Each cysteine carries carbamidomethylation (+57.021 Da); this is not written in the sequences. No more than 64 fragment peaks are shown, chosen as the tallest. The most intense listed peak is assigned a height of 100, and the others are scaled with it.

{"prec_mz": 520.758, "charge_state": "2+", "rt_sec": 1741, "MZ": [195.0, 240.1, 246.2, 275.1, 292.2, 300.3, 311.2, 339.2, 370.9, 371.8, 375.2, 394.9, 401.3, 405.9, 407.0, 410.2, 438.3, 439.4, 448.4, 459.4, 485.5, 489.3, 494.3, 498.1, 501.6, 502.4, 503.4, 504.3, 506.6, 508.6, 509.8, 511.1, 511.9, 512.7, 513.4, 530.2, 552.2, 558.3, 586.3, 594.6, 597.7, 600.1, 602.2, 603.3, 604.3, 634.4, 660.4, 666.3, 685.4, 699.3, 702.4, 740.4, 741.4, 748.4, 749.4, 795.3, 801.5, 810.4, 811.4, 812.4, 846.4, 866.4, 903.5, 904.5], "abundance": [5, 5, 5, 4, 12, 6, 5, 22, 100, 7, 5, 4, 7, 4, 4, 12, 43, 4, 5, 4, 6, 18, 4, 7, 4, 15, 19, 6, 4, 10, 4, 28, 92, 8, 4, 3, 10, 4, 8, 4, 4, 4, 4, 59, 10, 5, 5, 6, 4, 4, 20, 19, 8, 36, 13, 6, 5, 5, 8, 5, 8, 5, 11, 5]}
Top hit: [-17.0265]-QQVVNNEAR
Match confidence: 0.99
Modifications: cyclisation to pyroglutamate on the N-terminus | Molecular formula: C42H69N15O16 | Monoisotopic mass: 1039.5047 Da | Backbone bonds with an ion: 7 of 8 | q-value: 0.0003 | Neutral mass: 1039.501 Da | Order taken from the database: Q1-Q2
Peak labels:
- b2, 240.1
- y2, 246.2
- a3, 311.2
- b3, 339.2
- y3, 375.2
- a4, 410.2
- b4, 438.3
- b4 isotope, 439.4
- y4, 489.3
- precursor-H2O(2+), 511.9
- b5, 552.2
- y5-NH3, 586.3
- y5, 603.3
- y5 isotope, 604.3
- b6, 666.3
- y6-NH3, 685.4
- y6, 702.4
- b7, 795.3
- y7, 801.5
- b8, 866.4

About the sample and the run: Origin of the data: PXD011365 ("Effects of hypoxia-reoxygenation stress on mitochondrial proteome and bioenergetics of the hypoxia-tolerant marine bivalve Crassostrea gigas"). Organism: Magallana gigas. Conditions of this sample: material: gill mitochondria; extract: phosphoprotein-enriched mitochondrial proteins. The peptides come from proteins digested with trypsin. Precursor fragmentation: CID. MS2 resolution: low (0.5 m/z tolerance).